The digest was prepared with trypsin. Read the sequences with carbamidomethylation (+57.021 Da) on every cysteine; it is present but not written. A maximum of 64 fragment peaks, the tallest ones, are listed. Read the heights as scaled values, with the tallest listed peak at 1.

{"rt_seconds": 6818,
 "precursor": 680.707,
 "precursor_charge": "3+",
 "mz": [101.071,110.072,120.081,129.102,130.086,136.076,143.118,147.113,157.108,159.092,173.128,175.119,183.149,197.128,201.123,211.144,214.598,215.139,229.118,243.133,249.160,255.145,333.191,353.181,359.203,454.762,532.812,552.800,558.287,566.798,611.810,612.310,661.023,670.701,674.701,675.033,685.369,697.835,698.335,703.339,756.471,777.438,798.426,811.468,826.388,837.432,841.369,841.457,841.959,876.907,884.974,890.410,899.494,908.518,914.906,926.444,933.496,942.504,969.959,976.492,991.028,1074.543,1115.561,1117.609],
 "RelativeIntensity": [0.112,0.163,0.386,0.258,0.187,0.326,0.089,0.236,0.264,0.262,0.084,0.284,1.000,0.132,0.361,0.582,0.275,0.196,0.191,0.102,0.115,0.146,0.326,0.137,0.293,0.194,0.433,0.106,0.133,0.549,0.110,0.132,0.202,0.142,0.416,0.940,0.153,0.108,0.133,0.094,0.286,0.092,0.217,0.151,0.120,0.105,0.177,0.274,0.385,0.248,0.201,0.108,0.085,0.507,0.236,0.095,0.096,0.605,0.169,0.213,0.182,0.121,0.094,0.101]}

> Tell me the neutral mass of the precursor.
The neutral mass is 2039.099 Da, from (m/z − 1.00728) × 3.

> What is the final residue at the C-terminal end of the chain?
Arginine, i.e. R.

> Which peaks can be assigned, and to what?
675.033 p-NH3³⁺; 942.504 y16²⁺; 566.798 b9²⁺; 908.518 y8; 532.812 y9²⁺; 674.701 p-H2O³⁺; 841.959 b14²⁺+i; 136.076 immonium Y; 359.203 y3; 175.119 y1; 841.457 b14²⁺; 157.108 y1-H2O; 976.492 b8; 884.974 b15²⁺; 454.762 y8²⁺; 811.468 y7; 255.145 y2-NH3; 558.287 b9-NH3²⁺; 837.432 y14²⁺; 933.496 b16²⁺; 1115.561 b9-NH3

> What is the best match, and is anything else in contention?
RPLIMYSDRPPLLESPR
Estimated confidence: 99%

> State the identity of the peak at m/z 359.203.
The ion y3 gives the peak at m/z 359.203; it corresponds to the last 3 residues (SPR), charge 1+.

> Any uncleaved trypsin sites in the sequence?
Missed sites: 0.

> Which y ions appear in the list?
y1, y3, y7, y8, y9, y14 and y16.